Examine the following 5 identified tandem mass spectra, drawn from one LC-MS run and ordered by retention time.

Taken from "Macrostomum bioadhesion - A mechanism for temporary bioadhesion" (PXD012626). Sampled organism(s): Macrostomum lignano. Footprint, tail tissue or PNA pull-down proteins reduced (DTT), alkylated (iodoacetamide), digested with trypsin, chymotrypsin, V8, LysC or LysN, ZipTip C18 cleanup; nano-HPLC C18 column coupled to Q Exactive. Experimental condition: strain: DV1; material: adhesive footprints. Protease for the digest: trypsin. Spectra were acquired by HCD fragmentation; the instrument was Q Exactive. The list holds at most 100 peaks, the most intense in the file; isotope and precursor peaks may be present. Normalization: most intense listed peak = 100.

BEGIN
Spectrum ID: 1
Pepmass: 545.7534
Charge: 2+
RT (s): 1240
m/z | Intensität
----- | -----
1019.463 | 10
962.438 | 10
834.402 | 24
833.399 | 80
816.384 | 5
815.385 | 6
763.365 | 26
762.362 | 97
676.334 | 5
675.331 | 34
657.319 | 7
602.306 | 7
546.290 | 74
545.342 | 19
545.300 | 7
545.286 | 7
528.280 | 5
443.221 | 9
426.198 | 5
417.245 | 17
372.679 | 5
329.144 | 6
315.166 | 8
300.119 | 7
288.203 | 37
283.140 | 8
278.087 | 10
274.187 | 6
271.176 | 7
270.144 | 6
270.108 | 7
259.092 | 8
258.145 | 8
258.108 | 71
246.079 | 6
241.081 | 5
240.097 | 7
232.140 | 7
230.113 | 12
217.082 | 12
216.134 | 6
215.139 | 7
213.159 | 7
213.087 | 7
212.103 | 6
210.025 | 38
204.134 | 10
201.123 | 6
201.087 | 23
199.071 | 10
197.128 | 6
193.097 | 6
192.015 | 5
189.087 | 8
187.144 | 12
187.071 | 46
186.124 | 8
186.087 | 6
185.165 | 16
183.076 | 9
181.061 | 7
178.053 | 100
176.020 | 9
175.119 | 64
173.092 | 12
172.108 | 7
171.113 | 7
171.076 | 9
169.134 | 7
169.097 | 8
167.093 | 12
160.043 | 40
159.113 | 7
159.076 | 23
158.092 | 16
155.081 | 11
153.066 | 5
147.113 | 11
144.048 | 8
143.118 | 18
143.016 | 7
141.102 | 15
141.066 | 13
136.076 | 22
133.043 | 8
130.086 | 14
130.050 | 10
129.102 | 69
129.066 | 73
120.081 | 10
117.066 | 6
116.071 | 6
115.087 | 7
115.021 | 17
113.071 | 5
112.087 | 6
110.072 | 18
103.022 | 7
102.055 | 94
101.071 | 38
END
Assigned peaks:
y1 +R	175.119
y2 +L	288.203
y3 +E	417.245
y5 +EE	675.331
y6 +S	762.362
y7 +A	833.399
y8 +E	962.438
y9 +G	1019.463
b2 +AG	129.066
b3 +E	258.108
b4 +A	329.144
y1-NH3	158.092
y2-NH3	271.176
y4-H2O	528.280
y5-H2O	657.319
y6-H2O 2+	372.679
y7-H2O	815.385
b3-H2O	240.097
a2	101.071
a3	230.113
Imm-E	102.055
Imm-R-NH3	112.087
y5 isotope	676.334
y6 isotope	763.365
y7-H2O isotope	816.384
y7 isotope	834.402
Proposed sequence: AGEASEEELR
Assignment confidence: 99%
Formula: C43H71N13O20; Calculated monoisotopic mass: 1089.4938 Da; Neutral mass: 1089.492 Da

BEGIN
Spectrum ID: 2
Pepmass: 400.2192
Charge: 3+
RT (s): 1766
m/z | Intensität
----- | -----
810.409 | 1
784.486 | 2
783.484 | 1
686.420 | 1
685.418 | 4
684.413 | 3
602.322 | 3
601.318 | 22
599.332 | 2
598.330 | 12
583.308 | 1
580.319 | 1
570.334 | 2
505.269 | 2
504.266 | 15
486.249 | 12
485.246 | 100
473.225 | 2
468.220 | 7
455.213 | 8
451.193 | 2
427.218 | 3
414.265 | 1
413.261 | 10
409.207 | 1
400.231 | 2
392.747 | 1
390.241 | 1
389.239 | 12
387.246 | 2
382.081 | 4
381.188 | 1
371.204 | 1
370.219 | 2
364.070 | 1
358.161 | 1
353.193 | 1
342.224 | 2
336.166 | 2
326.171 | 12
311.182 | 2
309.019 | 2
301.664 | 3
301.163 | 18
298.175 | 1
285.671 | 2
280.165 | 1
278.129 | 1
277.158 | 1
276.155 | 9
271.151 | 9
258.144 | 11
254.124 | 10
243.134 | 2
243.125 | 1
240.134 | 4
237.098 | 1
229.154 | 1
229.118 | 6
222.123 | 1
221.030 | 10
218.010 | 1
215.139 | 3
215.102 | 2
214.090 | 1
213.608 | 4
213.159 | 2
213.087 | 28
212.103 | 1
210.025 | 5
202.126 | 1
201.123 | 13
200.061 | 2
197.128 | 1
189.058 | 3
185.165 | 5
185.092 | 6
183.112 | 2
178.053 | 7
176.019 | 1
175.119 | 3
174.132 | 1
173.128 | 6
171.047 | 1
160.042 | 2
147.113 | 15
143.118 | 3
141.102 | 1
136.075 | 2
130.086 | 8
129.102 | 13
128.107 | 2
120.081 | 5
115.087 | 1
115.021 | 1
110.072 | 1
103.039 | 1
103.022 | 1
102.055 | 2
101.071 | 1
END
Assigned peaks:
y1 +K	147.113
y2 +E	276.155
y3 +L	389.239
y4 +D	504.266
y5 +P	601.318
y5 2+	301.163
b2 +NR	271.151
b3 +V	370.219
b4 +D	485.246
b4 2+	243.125
b5 +L	598.330
b7 +PD	810.409
y1-H2O	129.102
y1-NH3	130.086
y2-H2O	258.144
y5-H2O	583.308
b2-NH3	254.124
b3-NH3	353.193
b4-NH3	468.220
b5-H2O	580.319
a3	342.224
a5	570.334
int PD-CO	185.092
int DL-CO	201.123
int PD	213.087
int VD	215.102
int LE-CO	215.139
int DL	229.118
int LE	243.134
int DLP	326.171
int DLE	358.161
int RVD	371.204
int PDLE	455.213
Imm-E	102.055
int DL-CO isotope	202.126
int PD isotope	214.090
y2 isotope	277.158
y5 2+ isotope	301.664
y3 isotope	390.241
b4 isotope	486.249
y4 isotope	505.269
b5 isotope	599.332
y5 isotope	602.322
Proposed sequence: NRVDLPDLEK
Assignment confidence: 99%
Formula: C51H87N15O18; Calculated monoisotopic mass: 1197.6354 Da; Neutral mass: 1197.636 Da

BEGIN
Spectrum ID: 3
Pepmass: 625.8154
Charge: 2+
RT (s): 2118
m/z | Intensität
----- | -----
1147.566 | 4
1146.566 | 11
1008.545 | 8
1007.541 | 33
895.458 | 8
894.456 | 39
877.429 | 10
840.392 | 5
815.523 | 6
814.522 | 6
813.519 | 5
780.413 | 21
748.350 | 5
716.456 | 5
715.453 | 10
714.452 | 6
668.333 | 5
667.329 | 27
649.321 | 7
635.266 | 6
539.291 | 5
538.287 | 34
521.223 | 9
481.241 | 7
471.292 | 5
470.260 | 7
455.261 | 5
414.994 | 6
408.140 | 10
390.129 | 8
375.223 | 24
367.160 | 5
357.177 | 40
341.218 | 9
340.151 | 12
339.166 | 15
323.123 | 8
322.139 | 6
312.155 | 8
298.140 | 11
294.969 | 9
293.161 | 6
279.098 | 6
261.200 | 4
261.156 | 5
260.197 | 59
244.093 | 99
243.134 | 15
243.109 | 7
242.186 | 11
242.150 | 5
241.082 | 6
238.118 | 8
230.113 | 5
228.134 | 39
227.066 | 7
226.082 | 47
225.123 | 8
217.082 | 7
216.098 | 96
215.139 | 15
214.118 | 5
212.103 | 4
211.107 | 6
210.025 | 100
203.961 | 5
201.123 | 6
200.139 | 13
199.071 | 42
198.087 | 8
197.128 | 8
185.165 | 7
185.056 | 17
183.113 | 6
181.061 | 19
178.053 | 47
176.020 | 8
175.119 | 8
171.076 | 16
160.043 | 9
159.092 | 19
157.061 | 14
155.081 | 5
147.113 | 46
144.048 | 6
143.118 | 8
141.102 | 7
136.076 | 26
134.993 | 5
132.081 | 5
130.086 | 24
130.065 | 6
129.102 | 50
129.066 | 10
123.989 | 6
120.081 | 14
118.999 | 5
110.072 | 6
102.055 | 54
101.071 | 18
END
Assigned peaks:
y1 +K	147.113
y2 +L	260.197
y3 +D	375.223
y4 +Y	538.287
y5 +E	667.329
y6 +L	780.413
y7 +N	894.456
y8 +L	1007.541
b2 +NE	244.093
b3 +L	357.177
y1-H2O	129.102
y1-NH3	130.086
y2-H2O	242.186
y5-H2O	649.321
y7-NH3	877.429
b2-H2O	226.082
b2-NH3	227.066
b3-H2O	339.166
b3-NH3	340.151
a2	216.098
int LN-CO	200.139
int EL-CO	215.139
int EL-H2O	225.123
int LN	228.134
int EL	243.134
int YD	279.098
int LNL	341.218
int EYD-H2O	390.129
int EYD	408.140
int ELNL	470.260
int LEYD	521.223
Imm-E	102.055
Imm-Y	136.076
y2 isotope	261.200
y4 isotope	539.291
y5 isotope	668.333
y7 isotope	895.458
y8 isotope	1008.545
Proposed sequence: NELNLEYDLK
Assignment confidence: 99%
Formula: C55H87N13O20; Calculated monoisotopic mass: 1249.6190 Da; Neutral mass: 1249.616 Da

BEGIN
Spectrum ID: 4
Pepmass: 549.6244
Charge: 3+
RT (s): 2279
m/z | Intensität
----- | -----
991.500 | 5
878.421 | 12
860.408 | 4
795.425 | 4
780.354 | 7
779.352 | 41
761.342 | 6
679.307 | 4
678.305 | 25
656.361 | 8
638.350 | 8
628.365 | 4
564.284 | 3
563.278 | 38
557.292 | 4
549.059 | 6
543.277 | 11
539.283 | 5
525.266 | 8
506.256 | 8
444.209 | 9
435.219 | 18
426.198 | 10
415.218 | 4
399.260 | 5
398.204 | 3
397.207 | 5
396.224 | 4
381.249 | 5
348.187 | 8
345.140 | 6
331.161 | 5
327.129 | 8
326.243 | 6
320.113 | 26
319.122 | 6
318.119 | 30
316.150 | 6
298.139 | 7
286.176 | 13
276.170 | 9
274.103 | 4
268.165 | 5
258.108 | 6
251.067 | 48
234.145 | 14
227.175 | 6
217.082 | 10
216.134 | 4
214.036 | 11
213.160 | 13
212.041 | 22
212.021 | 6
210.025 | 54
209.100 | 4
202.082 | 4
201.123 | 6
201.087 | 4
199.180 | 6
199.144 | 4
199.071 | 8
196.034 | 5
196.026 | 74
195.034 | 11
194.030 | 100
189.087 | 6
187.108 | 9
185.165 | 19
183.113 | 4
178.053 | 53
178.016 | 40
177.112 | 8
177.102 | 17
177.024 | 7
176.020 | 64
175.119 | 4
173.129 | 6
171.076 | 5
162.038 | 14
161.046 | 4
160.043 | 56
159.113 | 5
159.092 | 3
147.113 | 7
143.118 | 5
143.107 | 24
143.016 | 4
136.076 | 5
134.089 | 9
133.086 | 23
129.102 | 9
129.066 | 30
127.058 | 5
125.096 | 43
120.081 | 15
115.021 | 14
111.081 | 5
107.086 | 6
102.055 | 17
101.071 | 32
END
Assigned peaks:
y1 +K	147.113
y2 +S	234.145
y3 +N	348.187
y4 +S	435.219
y5 +A	506.256
y6 +G	563.278
y7 +D	678.305
y8 +T	779.352
y9 +V	878.421
y10 +L	991.500
y16 2+	795.425
b2 +GA	129.066
b3 +E	258.108
b4 +S	345.140
b5 +V	444.209
b6 +V	543.277
b7 +I	656.361
y1-H2O	129.102
y2-H2O	216.134
y3-NH3	331.161
y8-H2O	761.342
y9-H2O	860.408
b4-H2O	327.129
b5-H2O	426.198
b6-H2O	525.266
b7-H2O	638.350
a2	101.071
a7	628.365
int SVV-H2O	268.165
int TDG	274.103
int SVV	286.176
int ESV-H2O	298.139
int ESV	316.150
int VIL	326.243
int SVVI	399.260
int ESVV	415.218
Imm-E	102.055
y6 isotope	564.284
y7 isotope	679.307
y8 isotope	780.354
Proposed sequence: GAESVVILVTDGASNSK
Assignment confidence: 99%
Formula: C69H119N19O27; Calculated monoisotopic mass: 1645.8523 Da; Neutral mass: 1645.851 Da

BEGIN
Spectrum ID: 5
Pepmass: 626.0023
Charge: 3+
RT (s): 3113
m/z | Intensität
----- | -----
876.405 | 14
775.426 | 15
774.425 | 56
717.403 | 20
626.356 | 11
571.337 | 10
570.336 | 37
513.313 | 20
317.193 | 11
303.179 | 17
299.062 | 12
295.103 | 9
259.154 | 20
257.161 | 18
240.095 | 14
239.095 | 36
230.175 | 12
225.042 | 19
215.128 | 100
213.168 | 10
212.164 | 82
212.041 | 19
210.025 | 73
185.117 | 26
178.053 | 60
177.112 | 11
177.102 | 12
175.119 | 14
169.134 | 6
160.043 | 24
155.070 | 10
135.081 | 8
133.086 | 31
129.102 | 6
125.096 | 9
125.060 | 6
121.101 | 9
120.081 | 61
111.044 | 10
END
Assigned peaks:
y1 +R	175.119
y3 +AA	317.193
y5 +PV	513.313
y5 2+	257.161
y6 +G	570.336
y7 +F	717.403
y8 +G	774.425
b9	876.405
Imm-F	120.081
y6 isotope	571.337
y8 isotope	775.426
Proposed sequence: IGASGFVEDLLGFGPVAAR
Assignment confidence: 90%
Formula: C86H134N22O25; Calculated monoisotopic mass: 1874.9890 Da; Neutral mass: 1874.985 Da